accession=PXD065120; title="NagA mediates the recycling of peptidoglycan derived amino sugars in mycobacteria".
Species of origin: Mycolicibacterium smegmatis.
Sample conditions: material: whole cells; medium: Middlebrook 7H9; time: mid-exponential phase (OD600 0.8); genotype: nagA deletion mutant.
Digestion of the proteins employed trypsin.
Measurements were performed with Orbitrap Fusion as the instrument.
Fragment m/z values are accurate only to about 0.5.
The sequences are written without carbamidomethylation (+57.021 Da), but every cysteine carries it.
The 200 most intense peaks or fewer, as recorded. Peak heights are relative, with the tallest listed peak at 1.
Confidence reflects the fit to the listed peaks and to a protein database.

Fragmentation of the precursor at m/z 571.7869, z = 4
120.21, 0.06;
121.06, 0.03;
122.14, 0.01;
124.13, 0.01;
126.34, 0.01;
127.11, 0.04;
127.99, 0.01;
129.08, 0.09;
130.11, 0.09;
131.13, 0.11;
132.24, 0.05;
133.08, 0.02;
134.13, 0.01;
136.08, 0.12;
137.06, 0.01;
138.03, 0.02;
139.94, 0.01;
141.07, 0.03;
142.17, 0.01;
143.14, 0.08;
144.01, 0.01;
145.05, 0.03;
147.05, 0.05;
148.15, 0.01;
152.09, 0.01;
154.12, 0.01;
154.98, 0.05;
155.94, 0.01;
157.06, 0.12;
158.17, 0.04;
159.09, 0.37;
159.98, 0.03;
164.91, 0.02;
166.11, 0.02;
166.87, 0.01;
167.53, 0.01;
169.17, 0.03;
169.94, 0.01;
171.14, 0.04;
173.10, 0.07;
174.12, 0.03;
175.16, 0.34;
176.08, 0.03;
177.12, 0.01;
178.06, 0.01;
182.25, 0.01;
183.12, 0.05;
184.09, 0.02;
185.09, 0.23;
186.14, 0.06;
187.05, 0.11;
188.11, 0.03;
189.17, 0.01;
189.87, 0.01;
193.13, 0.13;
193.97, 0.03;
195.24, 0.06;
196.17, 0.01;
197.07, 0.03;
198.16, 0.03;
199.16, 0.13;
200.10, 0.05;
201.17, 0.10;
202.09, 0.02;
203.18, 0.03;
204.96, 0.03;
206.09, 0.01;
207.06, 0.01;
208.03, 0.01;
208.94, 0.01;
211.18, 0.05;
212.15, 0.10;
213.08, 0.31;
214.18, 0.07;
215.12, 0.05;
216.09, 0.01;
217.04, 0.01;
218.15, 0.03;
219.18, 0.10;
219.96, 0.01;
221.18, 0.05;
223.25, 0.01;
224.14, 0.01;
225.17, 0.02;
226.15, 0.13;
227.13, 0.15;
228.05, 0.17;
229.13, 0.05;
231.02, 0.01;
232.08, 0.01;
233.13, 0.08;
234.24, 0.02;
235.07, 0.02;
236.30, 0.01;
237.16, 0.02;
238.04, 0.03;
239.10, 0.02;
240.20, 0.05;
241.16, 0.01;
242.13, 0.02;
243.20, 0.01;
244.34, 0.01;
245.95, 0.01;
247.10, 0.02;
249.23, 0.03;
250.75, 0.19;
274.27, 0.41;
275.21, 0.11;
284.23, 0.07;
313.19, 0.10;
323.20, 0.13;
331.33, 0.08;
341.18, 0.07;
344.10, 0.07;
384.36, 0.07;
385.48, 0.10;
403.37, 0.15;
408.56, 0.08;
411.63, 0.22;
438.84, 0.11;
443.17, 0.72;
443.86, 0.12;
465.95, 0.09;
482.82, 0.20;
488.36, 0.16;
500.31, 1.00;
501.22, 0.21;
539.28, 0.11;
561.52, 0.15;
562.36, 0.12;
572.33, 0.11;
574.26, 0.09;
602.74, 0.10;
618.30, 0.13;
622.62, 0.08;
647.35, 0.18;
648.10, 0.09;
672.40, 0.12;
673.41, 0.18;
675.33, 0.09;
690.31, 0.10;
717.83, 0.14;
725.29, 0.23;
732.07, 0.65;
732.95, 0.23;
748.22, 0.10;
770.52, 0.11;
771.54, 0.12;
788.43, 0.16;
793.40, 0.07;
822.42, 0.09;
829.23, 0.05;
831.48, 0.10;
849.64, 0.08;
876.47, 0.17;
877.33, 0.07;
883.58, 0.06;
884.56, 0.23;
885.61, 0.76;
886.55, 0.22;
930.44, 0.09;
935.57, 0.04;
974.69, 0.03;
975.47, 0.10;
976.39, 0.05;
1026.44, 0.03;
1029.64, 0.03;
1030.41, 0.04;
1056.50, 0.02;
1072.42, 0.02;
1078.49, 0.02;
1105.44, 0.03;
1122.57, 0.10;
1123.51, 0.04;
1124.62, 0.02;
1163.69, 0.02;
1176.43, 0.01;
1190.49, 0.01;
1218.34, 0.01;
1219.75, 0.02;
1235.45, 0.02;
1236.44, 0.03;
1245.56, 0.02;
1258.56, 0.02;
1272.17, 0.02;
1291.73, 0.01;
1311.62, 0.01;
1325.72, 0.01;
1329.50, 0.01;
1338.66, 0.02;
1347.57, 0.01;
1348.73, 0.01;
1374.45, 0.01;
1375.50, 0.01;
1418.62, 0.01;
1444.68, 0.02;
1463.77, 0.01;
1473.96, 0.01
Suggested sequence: GGLLFVWHDHEGNPPQPEVR
Chance of being right: 99%
Theoretical neutral mass: 2283.1185 Da; Share of listed intensity explained: 29%; Backbone bonds with an ion: 11 of 19; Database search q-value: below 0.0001; Species: Mycolicibacterium smegmatis; Precursor neutral mass: 2283.118 Da
Fragment ions: 120.21 is imm. F; 159.09 is imm. W; 175.16 is y1; 228.05 is b3; 250.75 is y4²⁺; 274.27 is y2; 323.20 is b4-H2O; 341.18 is b4; 403.37 is y3; 488.36 is b5; 500.31 is y4; 501.22 is y4 iso1; 725.29 is y6; 732.07 is b13²⁺; 771.54 is b14-H2O²⁺; 822.42 is y7; 849.64 is y14²⁺; 1122.57 is y10; 1123.51 is y10 iso1; 1444.68 is b13-H2O